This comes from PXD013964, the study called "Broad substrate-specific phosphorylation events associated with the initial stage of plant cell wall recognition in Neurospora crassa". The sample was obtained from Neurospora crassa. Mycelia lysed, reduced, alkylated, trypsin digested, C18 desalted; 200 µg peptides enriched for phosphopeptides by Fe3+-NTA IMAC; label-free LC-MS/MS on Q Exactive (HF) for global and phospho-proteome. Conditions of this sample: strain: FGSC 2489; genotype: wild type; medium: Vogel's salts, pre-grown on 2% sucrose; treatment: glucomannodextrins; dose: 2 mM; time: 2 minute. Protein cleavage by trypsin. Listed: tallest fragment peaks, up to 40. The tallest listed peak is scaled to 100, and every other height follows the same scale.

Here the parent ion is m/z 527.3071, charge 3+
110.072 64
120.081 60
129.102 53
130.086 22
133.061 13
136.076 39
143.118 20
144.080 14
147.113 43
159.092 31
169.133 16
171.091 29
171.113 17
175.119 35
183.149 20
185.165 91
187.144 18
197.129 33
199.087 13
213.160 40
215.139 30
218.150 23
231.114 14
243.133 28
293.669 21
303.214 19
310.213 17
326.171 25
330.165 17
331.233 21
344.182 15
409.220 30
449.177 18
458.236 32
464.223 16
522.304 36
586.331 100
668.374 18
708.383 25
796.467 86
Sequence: LVLETLDPLPADRK
Conf.: fairly confident
Elemental formula: C71H122N18O22
Error: +0.9 ppm
Cleavages seen: 5 of 13
Source protein: Prefoldin subunit 2 (NCU09249, Q7SF61)
Protein positions: 44-57
Organism: Neurospora crassa
Fragment annotation:
110.072 64 ?
120.081 60 ?
129.102 53 y1-H2O
130.086 22 y1-NH3
133.061 13 ?
136.076 39 ?
143.118 20 ?
144.080 14 ?
147.113 43 y1
159.092 31 ?
169.133 16 ?
171.091 29 ?
171.113 17 ?
175.119 35 ?
183.149 20 ?
185.165 91 a2
187.144 18 ?
197.129 33 ?
199.087 13 ?
213.160 40 b2
215.139 30 ?
218.150 23 ?
231.114 14 ?
243.133 28 ?
293.669 21 y5^2
303.214 19 y2
310.213 17 ?
326.171 25 int(LDP)
330.165 17 int(TLD)
331.233 21 ?
344.182 15 int(LET)
409.220 30 ?
449.177 18 ?
458.236 32 ?
464.223 16 ?
522.304 36 ?
586.331 100 y5
668.374 18 ?
708.383 25 ?
796.467 86 y7